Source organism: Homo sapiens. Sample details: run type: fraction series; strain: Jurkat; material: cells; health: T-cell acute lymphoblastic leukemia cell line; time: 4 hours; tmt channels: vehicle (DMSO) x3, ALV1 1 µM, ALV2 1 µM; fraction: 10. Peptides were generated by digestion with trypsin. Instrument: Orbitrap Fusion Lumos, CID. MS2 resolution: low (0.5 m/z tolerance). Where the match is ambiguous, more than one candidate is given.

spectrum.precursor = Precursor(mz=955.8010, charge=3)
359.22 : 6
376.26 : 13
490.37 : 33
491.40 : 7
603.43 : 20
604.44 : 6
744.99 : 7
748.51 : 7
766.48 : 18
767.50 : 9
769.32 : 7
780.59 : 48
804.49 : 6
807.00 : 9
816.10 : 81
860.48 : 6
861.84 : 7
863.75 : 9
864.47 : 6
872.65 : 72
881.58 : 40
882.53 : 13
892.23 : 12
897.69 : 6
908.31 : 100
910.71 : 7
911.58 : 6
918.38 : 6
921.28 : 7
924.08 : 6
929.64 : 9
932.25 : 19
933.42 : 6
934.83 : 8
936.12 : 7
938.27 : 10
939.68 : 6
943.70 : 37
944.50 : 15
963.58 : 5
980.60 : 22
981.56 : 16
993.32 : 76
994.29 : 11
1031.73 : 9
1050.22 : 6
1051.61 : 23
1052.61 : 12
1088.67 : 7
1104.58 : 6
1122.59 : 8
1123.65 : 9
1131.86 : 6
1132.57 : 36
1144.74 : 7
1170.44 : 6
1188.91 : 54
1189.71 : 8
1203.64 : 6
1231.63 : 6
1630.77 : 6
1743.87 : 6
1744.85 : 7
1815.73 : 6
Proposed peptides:
1) [TMT6plex]-EPAC[Carbamidomethyl]DDPDTEQ[Deamidated]AALAAVDYINK[TMT6plex] (prob. 0.25)
Ion assignments:
m/z 376.26: y(1)
m/z 490.37: y(2)
m/z 491.40: y(2) M+1
m/z 603.43: y(3)
m/z 604.44: y(3) M+1
m/z 748.51: y(4)-H2O
m/z 766.48: y(4)
m/z 767.50: y(4) M+1
m/z 780.59: b(12)(2+)
m/z 807.00: b(13)-H2O(2+)
m/z 816.10: b(13)(2+)
m/z 864.47: y(5)-NH3
m/z 872.65: b(14)(2+)
m/z 881.58: y(5)
m/z 882.53: y(5) M+1
m/z 908.31: b(15)(2+)
m/z 934.83: b(16)-H2O(2+) or b(16)-NH3(2+)
m/z 943.70: b(16)(2+)
m/z 963.58: y(6)-NH3
m/z 980.60: y(6)
m/z 981.56: y(6) M+1
m/z 993.32: b(17)(2+)
m/z 1051.61: y(7)
m/z 1052.61: y(7) M+1
m/z 1104.58: y(8)-H2O
m/z 1122.59: y(8)
m/z 1188.91: b(20)(2+)
m/z 1630.77: b(13)
m/z 1743.87: b(14)
m/z 1744.85: b(14) M+1